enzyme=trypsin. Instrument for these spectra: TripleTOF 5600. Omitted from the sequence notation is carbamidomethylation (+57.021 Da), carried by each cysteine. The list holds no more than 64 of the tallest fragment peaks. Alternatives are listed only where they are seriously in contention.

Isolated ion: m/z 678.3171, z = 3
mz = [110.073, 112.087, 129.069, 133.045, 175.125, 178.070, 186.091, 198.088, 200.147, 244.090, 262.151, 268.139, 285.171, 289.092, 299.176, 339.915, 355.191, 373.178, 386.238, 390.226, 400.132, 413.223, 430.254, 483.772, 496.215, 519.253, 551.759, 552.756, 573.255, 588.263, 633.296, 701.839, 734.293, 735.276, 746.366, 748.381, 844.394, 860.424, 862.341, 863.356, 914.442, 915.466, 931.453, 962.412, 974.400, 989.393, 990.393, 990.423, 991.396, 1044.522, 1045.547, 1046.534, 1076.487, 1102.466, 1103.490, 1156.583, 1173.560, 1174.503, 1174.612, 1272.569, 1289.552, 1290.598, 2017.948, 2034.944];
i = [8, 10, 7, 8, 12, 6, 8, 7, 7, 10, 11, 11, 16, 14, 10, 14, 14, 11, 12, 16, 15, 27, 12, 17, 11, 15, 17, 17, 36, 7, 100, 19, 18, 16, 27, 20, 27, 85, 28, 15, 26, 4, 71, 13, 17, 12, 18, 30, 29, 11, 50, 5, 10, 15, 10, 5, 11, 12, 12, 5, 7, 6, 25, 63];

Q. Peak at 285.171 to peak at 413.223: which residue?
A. Spacing 128.052 -> glutamine (Q), residue mass 128.059.

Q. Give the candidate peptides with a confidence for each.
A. RQQCCQQLANINEQSR
Certainty: secure

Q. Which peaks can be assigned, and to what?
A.
y5	633.30
y7	860.42
y8	931.45
b4	573.26
y6	746.37
b3	413.22
y8-NH3	914.44
b2	285.17
y4	519.25
b8	1102.47
b7	989.39
y2	262.15
b2-NH3	268.14
y3-NH3	373.18
immonium R-NH3	112.09

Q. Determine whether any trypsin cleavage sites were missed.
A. Yes, 1: after R1.

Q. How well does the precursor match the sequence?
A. Theory gives m/z 678.3182; the error is then -1.6 ppm.

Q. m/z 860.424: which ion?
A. The ion y7 gives the peak at m/z 860.424; it corresponds to the last 7 residues (NINEQSR), charge 1+.

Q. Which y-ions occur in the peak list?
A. y2, y4, y5, y6, y7 and y8.